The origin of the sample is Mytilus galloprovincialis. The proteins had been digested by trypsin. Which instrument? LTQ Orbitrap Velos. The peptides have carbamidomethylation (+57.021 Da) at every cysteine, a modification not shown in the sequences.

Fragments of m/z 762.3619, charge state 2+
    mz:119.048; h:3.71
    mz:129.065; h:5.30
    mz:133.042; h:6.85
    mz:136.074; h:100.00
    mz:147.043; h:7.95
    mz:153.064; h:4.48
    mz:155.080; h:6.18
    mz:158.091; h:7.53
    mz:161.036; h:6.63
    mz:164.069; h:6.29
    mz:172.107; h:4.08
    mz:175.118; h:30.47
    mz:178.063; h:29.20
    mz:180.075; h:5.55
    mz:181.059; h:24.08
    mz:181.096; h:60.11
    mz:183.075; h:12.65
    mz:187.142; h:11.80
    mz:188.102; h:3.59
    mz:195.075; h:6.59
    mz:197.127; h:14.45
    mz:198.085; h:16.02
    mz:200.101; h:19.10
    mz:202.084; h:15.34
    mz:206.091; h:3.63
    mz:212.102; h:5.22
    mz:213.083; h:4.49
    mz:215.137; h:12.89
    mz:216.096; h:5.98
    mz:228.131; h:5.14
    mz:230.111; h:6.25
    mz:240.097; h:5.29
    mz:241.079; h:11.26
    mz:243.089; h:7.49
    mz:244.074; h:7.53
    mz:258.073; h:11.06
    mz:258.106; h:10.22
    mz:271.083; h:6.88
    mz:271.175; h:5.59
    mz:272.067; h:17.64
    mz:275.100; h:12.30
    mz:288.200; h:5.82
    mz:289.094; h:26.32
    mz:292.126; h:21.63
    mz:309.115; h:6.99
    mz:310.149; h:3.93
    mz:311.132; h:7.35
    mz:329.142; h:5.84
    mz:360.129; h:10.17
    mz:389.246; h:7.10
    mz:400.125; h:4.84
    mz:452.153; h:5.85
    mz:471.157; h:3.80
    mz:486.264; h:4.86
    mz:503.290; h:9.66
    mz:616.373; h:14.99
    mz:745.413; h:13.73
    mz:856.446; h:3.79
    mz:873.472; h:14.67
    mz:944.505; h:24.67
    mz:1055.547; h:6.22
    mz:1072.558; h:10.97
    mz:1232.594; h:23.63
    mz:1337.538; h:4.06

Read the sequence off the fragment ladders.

Converting the precursor at m/z 762.3619 (2+) to neutral mass gives 1522.709 Da.

y ions in order from the C-terminus, measured from water plus a proton (19.018):
y1 175.118: +156.100 = R
y2 288.200: +113.082 = L/I
y3 389.246: +101.046 = T
y4 503.290: +114.044 = N
y5 616.373: +113.083 = L/I
y6 745.413: +129.040 = E
y7 873.472: +128.059 = Q
y8 944.505: +71.033 = A
y9 1072.558: +128.053 = Q
y10 1232.594: +160.036 = C(+57.02)
From the final y ion to the whole peptide (MH+): 291.12 = possibly Q + Y (order not shown)

The b ladder begins at 1.007 (a proton) and is read from the N-terminus:
b2 292.126: +291.119 = possibly Q + Y (order not shown)
b3 452.153: +160.027 = C(+57.02)

Sequence with mass gaps: [gap 291.119]CQAQELNTLR. Read L as L or I.

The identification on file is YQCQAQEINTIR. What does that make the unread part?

291.119 Da is YQ, whose residues add up to 291.122.
Calculated mass 1522.720 Da; observed 1522.709 Da.

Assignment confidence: very strong
Ion assignments:
175.118 y1 +R
288.200 y2 +I
389.246 y3 +T
503.290 y4 +N
616.373 y5 +I
745.413 y6 +E
873.472 y7 +Q
944.505 y8 +A
1072.558 y9 +Q
1232.594 y10 +C
292.126 b2 +YQ
452.153 b3 +C
158.091 y1-17
271.175 y2-17
486.264 y4-17
856.446 y7-17
1055.547 y9-17
275.100 b2-17
172.107 internal QA-28
187.142 internal TI-28
188.102 internal NT-28
197.127 internal TI-18
198.085 internal NT-18
200.101 internal QA
215.137 internal TI
216.096 internal NT
228.131 internal IN
230.111 internal QE-28
240.097 internal QE-18
258.106 internal QE
289.094 internal QC
311.132 internal AQE-18
329.142 internal AQE
360.129 internal CQA
133.042 imm. C(cam)
136.074 imm. Y